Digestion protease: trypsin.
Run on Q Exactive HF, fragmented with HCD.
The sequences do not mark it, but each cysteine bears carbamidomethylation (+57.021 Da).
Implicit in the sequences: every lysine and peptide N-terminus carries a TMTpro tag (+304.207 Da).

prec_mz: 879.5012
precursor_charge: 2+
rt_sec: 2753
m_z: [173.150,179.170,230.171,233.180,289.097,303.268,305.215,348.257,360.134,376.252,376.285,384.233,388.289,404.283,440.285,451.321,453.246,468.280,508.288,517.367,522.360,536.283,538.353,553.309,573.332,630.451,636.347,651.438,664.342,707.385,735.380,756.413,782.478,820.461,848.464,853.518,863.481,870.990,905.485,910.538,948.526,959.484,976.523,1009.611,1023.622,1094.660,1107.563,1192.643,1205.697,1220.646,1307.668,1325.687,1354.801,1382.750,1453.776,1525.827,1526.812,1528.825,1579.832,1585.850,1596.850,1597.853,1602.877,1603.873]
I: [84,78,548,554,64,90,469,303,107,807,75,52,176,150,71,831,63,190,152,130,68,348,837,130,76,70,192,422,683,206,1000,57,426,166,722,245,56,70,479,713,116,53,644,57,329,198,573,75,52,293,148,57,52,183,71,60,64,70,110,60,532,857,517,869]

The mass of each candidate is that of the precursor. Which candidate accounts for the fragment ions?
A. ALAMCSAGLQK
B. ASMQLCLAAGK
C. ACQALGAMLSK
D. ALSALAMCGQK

The peptide is ACQALGAMLSK (C).

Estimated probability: 0.99
Peak labels:
735.380 → b4
538.353 → y2
451.321 → y1
376.252 → b1
848.464 → b5
910.538 → y6
664.342 → b3
976.523 → b7
1107.563 → b8
905.485 → b6
305.215 → whole tag
782.478 → y4
651.438 → y3
536.283 → b2
1023.622 → y7
348.257 → a1
1220.646 → b9
853.518 → y5
707.385 → a4
1094.660 → y8
636.347 → a3
1382.750 → y10
508.288 → a2
948.526 → a7
360.134 → CQA internal
870.990 → precursor-NH3^2
289.097 → CQ internal
1205.697 → y9-NH3